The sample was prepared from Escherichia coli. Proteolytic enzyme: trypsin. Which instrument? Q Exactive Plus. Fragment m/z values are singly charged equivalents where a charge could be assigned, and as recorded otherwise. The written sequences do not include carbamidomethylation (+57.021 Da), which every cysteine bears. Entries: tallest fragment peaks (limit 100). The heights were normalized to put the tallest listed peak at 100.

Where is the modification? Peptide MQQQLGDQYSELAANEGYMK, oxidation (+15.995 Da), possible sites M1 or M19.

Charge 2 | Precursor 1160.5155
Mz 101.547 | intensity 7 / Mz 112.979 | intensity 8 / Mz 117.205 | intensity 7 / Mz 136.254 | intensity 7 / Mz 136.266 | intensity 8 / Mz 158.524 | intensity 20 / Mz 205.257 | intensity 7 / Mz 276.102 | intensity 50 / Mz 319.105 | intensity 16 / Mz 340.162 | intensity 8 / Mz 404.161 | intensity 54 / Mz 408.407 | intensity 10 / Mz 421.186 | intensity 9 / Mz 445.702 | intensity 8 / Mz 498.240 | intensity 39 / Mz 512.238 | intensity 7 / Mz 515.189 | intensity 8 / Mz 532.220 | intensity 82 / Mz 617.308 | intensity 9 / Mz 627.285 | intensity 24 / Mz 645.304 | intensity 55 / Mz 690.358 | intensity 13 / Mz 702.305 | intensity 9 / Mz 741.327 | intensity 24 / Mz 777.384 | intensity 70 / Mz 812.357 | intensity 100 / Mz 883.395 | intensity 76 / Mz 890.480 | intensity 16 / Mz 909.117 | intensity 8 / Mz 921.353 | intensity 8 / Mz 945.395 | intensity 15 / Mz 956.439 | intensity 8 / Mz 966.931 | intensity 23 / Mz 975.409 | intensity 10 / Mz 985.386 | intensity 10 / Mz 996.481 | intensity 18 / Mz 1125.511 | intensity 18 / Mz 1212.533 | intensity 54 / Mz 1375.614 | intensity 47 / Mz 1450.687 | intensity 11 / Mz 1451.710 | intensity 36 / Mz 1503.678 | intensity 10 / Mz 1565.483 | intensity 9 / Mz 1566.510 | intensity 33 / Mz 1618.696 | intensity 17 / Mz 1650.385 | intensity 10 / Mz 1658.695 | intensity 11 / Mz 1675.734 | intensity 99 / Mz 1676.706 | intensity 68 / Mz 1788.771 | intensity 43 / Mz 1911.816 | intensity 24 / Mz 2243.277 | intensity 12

Putting the modification on M1 matches b4 at 532.220, y7 at 812.357 and y15 at 1675.734; putting it on M19 does not. Assigned site M1: M(ox)QQQLGDQYSELAANEGYMK.

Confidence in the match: 99%
Ions assigned:
276.10 b2
340.16 b3-CH4SO
404.16 b3
498.24 y4
515.19 b4-NH3
532.22 b4
617.31 a5
627.29 y5
645.30 b5
741.33 y6
812.36 y7
883.40 y8
945.40 b8
996.48 y9
1125.51 y10
1212.53 y11
1375.61 y12
1503.68 y13
1618.70 y14
1658.70 y15-NH3
1675.73 y15
1676.71 b15-NH3